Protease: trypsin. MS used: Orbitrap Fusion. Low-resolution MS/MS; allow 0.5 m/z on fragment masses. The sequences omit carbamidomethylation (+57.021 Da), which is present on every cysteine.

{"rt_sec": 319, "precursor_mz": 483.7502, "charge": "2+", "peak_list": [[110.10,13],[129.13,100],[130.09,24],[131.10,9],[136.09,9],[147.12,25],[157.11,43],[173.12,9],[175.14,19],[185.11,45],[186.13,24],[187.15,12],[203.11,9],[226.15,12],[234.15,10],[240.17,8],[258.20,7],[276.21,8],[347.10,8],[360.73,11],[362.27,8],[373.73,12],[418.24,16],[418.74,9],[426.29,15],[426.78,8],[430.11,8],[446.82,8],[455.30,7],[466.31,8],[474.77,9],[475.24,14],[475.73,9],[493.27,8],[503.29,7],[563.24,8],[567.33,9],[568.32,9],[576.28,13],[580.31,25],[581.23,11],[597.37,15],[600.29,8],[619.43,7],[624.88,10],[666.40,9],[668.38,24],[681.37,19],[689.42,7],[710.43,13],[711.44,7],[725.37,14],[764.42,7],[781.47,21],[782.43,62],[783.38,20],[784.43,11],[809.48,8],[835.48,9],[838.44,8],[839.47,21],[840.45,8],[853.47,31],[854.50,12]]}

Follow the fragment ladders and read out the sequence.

The neutral mass calculated from the precursor m/z 483.7502 and charge 2+ is 965.486 Da.

The y ladder begins at 19.018 (water plus a proton) and is read from the C-terminus:
y1 147.12: +128.10 = K/Q
y2 234.15: +87.03 = S
y3 362.27: +128.12 = K/Q
y4 493.27: +131.00 = M
y5 580.31: +87.04 = S
y6 681.37: +101.06 = T
y7 782.43: +101.06 = T
y8 853.47: +71.04 = A
Interval from the last y ion to the full peptide (MH+): 113.02 = L/I

The matched peptide reads IATTSMQSK and has a calculated mass of 965.485 Da. Note that the steps do not separate L from I or K from Q.

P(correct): 0.99
Peak identities: 129.13 is y1-H2O, 782.43 is y7, 185.11 is b2, 157.11 is a2, 853.47 is y8, 580.31 is y5, 147.12 is y1, 783.38 is y7 M+1, 681.37 is y6, 854.50 is y8 M+1, 581.23 is y5 M+1, 234.15 is y2, 835.48 is y8-H2O, 474.77 is p-H2O(2+), 493.27 is y4, 563.24 is y5-NH3, 362.27 is y3, 764.42 is y7-H2O, 258.20 is a3